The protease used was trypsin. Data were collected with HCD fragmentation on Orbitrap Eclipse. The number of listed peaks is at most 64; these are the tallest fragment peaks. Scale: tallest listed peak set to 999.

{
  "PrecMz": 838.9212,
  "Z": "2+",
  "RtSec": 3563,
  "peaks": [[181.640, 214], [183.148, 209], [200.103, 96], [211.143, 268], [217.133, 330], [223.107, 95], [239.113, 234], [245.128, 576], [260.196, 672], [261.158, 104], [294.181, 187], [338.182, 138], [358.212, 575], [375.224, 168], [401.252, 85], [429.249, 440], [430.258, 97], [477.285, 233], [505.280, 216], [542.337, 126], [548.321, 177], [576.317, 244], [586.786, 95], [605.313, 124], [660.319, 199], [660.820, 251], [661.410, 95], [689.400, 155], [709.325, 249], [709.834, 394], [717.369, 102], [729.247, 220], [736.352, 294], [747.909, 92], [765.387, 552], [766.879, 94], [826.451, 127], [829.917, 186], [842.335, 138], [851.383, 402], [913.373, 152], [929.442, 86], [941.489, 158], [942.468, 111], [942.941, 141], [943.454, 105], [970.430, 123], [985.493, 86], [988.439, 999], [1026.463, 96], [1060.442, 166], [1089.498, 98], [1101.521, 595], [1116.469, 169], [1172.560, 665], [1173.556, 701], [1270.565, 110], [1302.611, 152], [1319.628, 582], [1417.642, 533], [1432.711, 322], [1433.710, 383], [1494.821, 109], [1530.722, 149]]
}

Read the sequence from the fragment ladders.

The precursor sits at m/z 838.9212 with charge 2+, so the neutral mass is 1675.828 Da.

y ladder (C-terminus first), start = water + proton (19.018):
y2 260.196: +241.178 = perhaps K + L/I (order unknown)
y3 375.224: +115.028 = D
y5 605.313: +230.089 = perhaps E + T, or M + V (order unknown)
y6 736.352: +131.039 = M
y7 851.383: +115.031 = D
y8 988.439: +137.056 = H
y9 1101.521: +113.082 = L/I
y10 1172.560: +71.039 = A
y11 1319.628: +147.068 = F
y12 1432.711: +113.083 = L/I
Interval from the last y ion to the full peptide (MH+): 244.12 = perhaps F + P, or L/I + M (order unknown)

The b-ion series, read from the N-terminus, with a start of 1.007 (one proton):
b2 245.128: +244.121 = perhaps F + P, or L/I + M (order unknown)
b3 358.212: +113.084 = L/I
b4 505.280: +147.068 = F
b5 576.317: +71.037 = A
b6 689.400: +113.083 = L/I
b7 826.451: +137.051 = H
b8 941.489: +115.038 = D
b ion 1302.611: +361.122 = residues not identified by this step
b ion 1417.642: +115.031 = D
b ion 1530.722: +113.080 = L/I
Subtract the last b ion from the whole peptide (MH+, less water): 128.10 = K

Putting the steps together: [244.121]LFALHDM[230.089]DLK. This is not a full sequence. L = Leu or Ile.

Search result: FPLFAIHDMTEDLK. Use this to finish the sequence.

- FP: calculated 244.121, observed 244.121
- TE: calculated 230.090, observed 230.089
Its calculated mass is 1675.828 Da, and the precursor gives 1675.828.

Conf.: 99%
Matched peaks:
m/z 988.439: y8
m/z 1173.556: y10 iso1
m/z 260.196: y2
m/z 1172.560: y10
m/z 1101.521: y9
m/z 1319.628: y11
m/z 245.128: b2
m/z 358.212: b3
m/z 765.387: y13++
m/z 1417.642: b12
m/z 429.249: int(PLFA)
m/z 851.383: y7
m/z 1433.710: y12 iso1
m/z 217.133: a2
m/z 1432.711: y12
m/z 736.352: y6
m/z 211.143: int(PL)
m/z 660.820: y11++ iso1
m/z 709.325: b12++
m/z 576.317: b5
m/z 477.285: a4
m/z 505.280: b4
m/z 183.148: int(PL-CO)
m/z 660.319: y11++
m/z 829.917: precursor-H2O++
m/z 548.321: a5
m/z 375.224: y3
m/z 941.489: b8
m/z 689.400: b6
m/z 1302.611: b11
m/z 1530.722: b13
m/z 826.451: b7
m/z 605.313: y5
m/z 970.430: y8-H2O
m/z 261.158: int(LF)
m/z 586.786: y10++
m/z 661.410: a6